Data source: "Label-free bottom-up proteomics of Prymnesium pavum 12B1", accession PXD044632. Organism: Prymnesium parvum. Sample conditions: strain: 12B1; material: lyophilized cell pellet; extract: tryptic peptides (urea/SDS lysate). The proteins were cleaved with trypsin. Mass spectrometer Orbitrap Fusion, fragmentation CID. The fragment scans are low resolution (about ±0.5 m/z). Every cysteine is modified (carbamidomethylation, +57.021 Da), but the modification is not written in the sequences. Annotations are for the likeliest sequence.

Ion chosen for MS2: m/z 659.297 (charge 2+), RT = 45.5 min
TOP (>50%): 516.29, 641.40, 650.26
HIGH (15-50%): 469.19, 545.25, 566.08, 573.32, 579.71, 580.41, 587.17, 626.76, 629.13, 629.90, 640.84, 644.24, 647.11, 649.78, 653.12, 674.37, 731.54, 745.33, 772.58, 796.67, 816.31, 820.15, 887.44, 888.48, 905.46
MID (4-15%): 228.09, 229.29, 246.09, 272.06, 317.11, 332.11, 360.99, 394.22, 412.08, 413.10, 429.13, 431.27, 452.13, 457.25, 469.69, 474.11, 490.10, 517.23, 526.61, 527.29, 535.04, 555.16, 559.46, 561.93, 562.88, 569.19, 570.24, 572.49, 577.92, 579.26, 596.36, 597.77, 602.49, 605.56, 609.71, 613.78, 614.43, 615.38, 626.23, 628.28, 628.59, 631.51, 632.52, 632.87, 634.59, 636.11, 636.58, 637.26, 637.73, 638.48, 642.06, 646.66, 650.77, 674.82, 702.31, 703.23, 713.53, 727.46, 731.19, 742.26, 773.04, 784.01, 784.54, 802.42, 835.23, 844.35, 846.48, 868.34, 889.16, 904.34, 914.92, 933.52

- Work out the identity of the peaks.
  516.29 y4; 587.17 y5 +A; 674.37 y6 +S; 745.33 y7 +A; 816.31 y8 +A; 887.44 y9 +A; 431.27 b4; 573.32 b6 +AA; 644.24 b7 +A; 802.42 b9 +SA; 570.24 y5-NH3; 413.10 b4-H2O; 555.16 b6-H2O; 545.25 y11^2 or a6; 650.26 prec-H2O^2; 517.23 y4 isotope; 888.48 y9 isotope

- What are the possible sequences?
  DLSDAAASAPEDR
Estimated confidence: near certain

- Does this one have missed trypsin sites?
  There are none.

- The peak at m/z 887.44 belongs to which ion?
  m/z 887.44 is identified as y9, representing the last 9 residues (AAASAPEDR), charge 1+.